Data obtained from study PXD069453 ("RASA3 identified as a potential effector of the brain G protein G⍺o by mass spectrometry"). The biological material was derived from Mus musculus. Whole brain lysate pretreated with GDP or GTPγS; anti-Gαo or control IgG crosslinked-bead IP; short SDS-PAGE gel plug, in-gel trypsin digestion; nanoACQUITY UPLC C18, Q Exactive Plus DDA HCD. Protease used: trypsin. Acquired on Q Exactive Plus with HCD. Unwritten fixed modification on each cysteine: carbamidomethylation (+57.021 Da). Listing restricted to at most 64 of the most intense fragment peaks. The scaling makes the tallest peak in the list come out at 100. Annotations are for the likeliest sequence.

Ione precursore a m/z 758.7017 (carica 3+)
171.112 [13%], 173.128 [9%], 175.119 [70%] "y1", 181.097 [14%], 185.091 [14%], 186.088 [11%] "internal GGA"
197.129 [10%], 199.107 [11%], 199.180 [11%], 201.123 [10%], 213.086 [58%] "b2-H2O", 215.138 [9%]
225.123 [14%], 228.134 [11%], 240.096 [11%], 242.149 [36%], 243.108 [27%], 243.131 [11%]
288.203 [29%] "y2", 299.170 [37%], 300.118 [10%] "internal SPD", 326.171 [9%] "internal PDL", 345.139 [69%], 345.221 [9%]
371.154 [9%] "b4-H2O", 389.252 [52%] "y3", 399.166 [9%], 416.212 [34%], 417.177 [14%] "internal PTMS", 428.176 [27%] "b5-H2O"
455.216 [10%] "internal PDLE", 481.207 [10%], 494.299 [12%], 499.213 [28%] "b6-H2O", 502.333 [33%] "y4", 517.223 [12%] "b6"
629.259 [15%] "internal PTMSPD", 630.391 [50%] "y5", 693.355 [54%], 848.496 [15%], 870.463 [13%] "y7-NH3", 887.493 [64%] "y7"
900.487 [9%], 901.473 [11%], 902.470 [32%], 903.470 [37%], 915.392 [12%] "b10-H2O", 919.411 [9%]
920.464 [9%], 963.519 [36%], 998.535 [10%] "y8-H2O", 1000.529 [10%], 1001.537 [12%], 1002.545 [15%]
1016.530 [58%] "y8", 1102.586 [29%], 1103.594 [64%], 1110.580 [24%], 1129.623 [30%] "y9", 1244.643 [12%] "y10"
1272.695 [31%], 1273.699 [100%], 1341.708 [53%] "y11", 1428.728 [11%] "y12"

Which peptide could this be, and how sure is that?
{"ETTGGAPTMSPDLEQEQLTIR": 0.99}

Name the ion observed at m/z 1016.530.
The signal at m/z 1016.530 corresponds to y8, namely the last 8 residues (EQEQLTIR), charge 1+.

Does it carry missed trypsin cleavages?
It has none.